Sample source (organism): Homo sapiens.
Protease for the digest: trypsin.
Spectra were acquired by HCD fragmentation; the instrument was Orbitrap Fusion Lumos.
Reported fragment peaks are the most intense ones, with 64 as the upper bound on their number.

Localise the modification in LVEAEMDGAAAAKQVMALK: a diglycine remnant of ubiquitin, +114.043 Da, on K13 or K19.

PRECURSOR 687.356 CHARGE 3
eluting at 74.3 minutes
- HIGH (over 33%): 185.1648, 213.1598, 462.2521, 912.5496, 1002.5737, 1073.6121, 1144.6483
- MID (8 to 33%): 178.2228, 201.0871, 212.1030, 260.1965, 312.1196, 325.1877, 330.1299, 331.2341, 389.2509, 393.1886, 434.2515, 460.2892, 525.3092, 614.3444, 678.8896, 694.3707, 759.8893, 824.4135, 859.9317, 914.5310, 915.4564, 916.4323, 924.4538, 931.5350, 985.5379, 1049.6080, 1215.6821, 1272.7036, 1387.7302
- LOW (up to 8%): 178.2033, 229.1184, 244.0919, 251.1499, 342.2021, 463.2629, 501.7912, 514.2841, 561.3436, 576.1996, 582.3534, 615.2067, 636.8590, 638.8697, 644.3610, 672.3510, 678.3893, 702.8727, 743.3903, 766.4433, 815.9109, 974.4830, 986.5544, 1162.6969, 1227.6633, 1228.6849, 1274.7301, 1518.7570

K13 fits y2+ at 260.1965, y3+ at 331.2341 and y5+ at 561.3436; the alternative, K19, fails to. It sits on K13: LVEAEMDGAAAAK(gg)QVMALK.

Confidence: 0.99
What each peak is: 185.1648 is a2+, 201.0871 is internal EA, 213.1598 is b2+, 229.1184 is internal VE, 244.0919 is internal DGA, 260.1965 is y2+, 312.1196 is internal EAE-H2O, 330.1299 is internal EAE, 331.2341 is y3+, 342.2021 is b3+, 501.7912 is y8++, 561.3436 is y5+, 636.8590 is y12++, 694.3707 is y13++, 759.8893 is y14++, 824.4135 is y15++, 859.9317 is y16++, 915.4564 is y17-H2O++, 924.4538 is y17++, 931.5350 is y7+, 985.5379 is y8-NH3+, 1002.5737 is y8+, 1073.6121 is y9+, 1144.6483 is y10+, 1215.6821 is y11+, 1272.7036 is y12+, 1387.7302 is y13+